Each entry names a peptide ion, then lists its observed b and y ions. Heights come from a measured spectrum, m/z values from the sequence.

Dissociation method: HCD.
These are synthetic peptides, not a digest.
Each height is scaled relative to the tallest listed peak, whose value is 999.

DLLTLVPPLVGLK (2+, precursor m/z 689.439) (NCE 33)
- 147.113=58 y1
- 229.118=370 b2
- 342.202=79 b3
- 416.287=47 y4
- 443.250=109 b4
- 556.334=44 b5
- 626.424=116 y6
- 723.476=999 y7
- 822.545=255 y8
- 935.629=112 y9
- 1036.677=152 y10

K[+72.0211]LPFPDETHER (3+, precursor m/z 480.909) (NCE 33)
- 175.119=97 y1
- 221.114=20 y3^2
- 271.638=8 y4^2
- 304.162=32 y2
- 314.207=66 b2
- 336.159=14 y5^2
- 393.672=36 y6^2
- 411.260=12 b3
- 441.220=80 y3
- 442.199=526 y7^2
- 515.733=103 y8^2
- 542.268=109 y4
- 558.329=12 b4
- 564.259=18 y9^2
- 620.801=6 y10^2
- 671.311=223 y5
- 786.338=192 y6
- 883.390=999 y7
- 1030.459=93 y8

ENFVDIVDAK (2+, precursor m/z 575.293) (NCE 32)
- 147.113=230 y1
- 218.150=490 y2
- 244.093=514 b2
- 273.168=31 y5^2
- 330.682=16 y6^2
- 333.177=447 y3
- 391.161=162 b3
- 432.245=280 y4
- 545.329=272 y5
- 605.257=13 b5
- 660.356=999 y6
- 759.425=459 y7
- 906.493=186 y8
- 1020.536=31 y9

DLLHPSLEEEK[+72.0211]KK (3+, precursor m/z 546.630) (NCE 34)
- 147.113=190 y1
- 229.118=454 b2
- 238.166=77 y3^2
- 240.134=23 b4^2
- 275.208=139 y2
- 302.687=23 y4^2
- 332.177=12 b6^2
- 342.202=42 b3
- 367.208=43 y5^2
- 431.729=25 y6^2
- 475.324=239 y3
- 479.261=295 b4
- 488.271=57 y7^2
- 531.787=113 y8^2
- 576.314=28 b5
- 580.314=999 y9^2
- 604.366=220 y4
- 648.843=311 y10^2
- 663.346=159 b6
- 705.385=115 y11^2
- 733.409=336 y5
- 776.430=103 b7
- 862.452=297 y6
- 905.473=133 b8
- 975.536=181 y7
- 1034.515=37 b9
- 1062.568=316 y8
- 1159.620=736 y9
- 1163.558=20 b10
- 1363.674=10 b11

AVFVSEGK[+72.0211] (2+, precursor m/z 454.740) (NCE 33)
- 171.113=377 b2
- 219.134=14 y1
- 318.181=54 b3
- 405.198=288 y3
- 492.230=999 y4
- 504.282=14 b5
- 591.298=391 y5
- 690.346=11 b7
- 738.367=865 y6
- 837.435=23 y7

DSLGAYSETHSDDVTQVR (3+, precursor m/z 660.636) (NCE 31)
- 175.119=999 y1
- 203.066=161 b2
- 301.685=21 y5^2
- 316.150=138 b3
- 402.246=238 y3
- 416.712=54 y7^2
- 503.294=172 y4
- 528.757=80 y9^2
- 531.230=14 b10^2
- 579.281=110 y10^2
- 602.362=142 y5
- 687.318=576 y12^2
- 717.389=133 y6
- 768.850=299 y13^2
- 804.368=117 y14^2
- 832.416=143 y7
- 832.879=627 y15^2
- 889.421=304 y16^2
- 919.448=185 y8
- 1056.507=182 y9
- 1157.555=204 y10

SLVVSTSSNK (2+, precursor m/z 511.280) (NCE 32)
- 147.113=203 y1
- 201.123=999 b2
- 261.156=54 y2
- 300.192=394 b3
- 312.153=21 y6^2
- 348.188=120 y3
- 361.688=8 y7^2
- 399.260=38 b4
- 435.220=100 y4
- 536.267=124 y5
- 587.340=4 b6
- 623.299=645 y6
- 674.372=17 b7
- 722.368=551 y7
- 761.404=23 b8
- 821.436=354 y8

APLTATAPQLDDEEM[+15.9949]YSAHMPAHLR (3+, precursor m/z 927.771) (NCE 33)
- 169.097=150 b2
- 175.119=361 y1
- 288.203=60 y2
- 383.229=79 b4
- 593.352=257 y5
- 724.392=67 y6
- 909.383=61 y15^2
- 964.546=999 b10
- 1019.520=105 y9
- 1078.480=116 y18^2
- 1182.584=84 y10

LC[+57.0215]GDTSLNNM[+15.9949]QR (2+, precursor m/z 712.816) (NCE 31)
- 175.119=598 y1
- 303.178=999 y2
- 331.143=848 b3
- 450.213=123 y3
- 547.218=13 b5
- 564.256=287 y4
- 576.259=24 y10^2
- 678.299=636 y5
- 791.383=308 y6
- 878.415=421 y7
- 979.463=351 y8
- 1094.490=180 y9
- 1151.511=882 y10